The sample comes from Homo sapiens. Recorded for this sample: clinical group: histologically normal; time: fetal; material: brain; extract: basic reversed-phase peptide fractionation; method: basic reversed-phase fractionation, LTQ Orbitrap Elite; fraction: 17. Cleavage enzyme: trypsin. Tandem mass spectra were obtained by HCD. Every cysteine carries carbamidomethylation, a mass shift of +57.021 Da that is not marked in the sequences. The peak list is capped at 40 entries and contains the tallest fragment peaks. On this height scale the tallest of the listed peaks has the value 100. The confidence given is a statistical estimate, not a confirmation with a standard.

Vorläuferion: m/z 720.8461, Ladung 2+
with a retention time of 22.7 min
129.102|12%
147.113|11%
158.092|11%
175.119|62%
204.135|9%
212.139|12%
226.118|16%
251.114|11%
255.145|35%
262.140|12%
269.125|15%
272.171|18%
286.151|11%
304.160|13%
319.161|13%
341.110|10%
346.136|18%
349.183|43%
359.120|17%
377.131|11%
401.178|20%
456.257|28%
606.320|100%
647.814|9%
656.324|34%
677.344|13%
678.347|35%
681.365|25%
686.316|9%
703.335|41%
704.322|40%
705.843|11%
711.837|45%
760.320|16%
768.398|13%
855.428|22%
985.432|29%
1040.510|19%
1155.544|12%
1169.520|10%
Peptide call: ERDGQSSPQPSPR
ID confidence: 99%
Also possible: none close
PTMs: none; Precursor error: +1.6 ppm; Observed mass: 1439.678 Da; Order taken from the database: G4-Q5, P8-Q9, P10-S11
Peak assignments: [(175.119, "y1"), (711.837, "parent-H2O²⁺"), (255.145, "y2-NH3"), (656.324, "y12²⁺"), (985.432, "b9"), (456.257, "y4"), (681.365, "y6"), (855.428, "y8"), (401.178, "b3"), (1040.510, "y10"), (272.171, "y2"), (760.320, "b7"), (226.118, "internal PQ"), (269.125, "b2-NH3"), (768.398, "y7"), (1155.544, "y11"), (158.092, "y1-NH3"), (286.151, "b2"), (1169.520, "b11"), (647.814, "y12-NH3²⁺")]